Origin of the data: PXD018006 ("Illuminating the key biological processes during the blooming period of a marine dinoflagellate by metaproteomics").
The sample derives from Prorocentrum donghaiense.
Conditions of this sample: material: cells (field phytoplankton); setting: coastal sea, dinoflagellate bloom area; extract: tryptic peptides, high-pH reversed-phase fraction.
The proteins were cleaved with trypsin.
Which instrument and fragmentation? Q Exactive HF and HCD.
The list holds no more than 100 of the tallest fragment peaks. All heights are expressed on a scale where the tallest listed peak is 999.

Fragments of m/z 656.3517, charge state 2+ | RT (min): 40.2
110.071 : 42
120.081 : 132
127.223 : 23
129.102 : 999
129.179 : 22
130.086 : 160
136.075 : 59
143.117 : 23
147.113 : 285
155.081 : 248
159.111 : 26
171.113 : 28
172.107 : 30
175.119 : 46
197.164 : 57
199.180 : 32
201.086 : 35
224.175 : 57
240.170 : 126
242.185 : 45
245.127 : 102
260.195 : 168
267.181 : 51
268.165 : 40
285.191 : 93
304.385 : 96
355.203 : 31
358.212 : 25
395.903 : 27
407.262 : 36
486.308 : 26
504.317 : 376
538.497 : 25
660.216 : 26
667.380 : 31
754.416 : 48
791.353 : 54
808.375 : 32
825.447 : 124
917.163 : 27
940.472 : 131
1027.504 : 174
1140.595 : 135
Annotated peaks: 120.081 immonium F, 129.102 y1-H2O, 130.086 y1-NH3, 136.075 immonium Y, 147.113 y1, 172.107 b1, 242.185 y2-H2O, 245.127 internal-PF, 260.195 y2, 267.181 b2-H2O, 268.165 b2-NH3, 285.191 b2, 355.203 b3-NH3, 358.212 internal-PFL, 407.262 y3, 486.308 y4-H2O, 504.317 y4, 667.380 y5, 754.416 y6, 791.353 b7-NH3, 808.375 b7, 825.447 y7, 940.472 y8, 1027.504 y9, 1140.595 y10
Possible identities:
  [+43.0058]-KLSDASYPFLK, 90%
Calculated monoisotopic mass: 1310.6871 Da
Precursor mass error: +1.4 ppm
Matched intensity: 78%
Order not fixed by the main ion series: none